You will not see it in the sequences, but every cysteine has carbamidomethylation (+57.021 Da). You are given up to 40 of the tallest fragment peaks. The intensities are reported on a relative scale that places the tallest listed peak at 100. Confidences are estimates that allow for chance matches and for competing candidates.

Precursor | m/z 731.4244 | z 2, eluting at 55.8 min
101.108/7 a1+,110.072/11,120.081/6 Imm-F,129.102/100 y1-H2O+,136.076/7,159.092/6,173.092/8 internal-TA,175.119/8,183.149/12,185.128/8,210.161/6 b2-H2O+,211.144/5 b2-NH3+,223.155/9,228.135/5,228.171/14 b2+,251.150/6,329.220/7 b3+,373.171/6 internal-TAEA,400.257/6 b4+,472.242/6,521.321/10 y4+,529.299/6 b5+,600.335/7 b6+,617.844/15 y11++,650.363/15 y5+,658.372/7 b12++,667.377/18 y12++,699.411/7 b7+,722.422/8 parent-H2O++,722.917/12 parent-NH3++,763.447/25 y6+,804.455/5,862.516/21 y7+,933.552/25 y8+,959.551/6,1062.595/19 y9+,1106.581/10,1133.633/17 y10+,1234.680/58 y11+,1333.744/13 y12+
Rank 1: KVTAEAVIEAFRK (0.99)
Error: -0.6 ppm
Intensity explained: 82%
Bond coverage: 10 of 12
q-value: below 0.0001
Protein match: Glyceraldehyde-3-phosphate dehydrogenase (gapA, Q1D8J1)
Taxon: Myxococcus xanthus
Neutral mass: 1460.834 Da
Residues whose order the peaks leave open: A10-R12

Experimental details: The analysed material came from Myxococcus xanthus DK 1622. Conditions of this sample: strain: DK1622 derivative. Digest: trypsin. Source instrument: Q Exactive.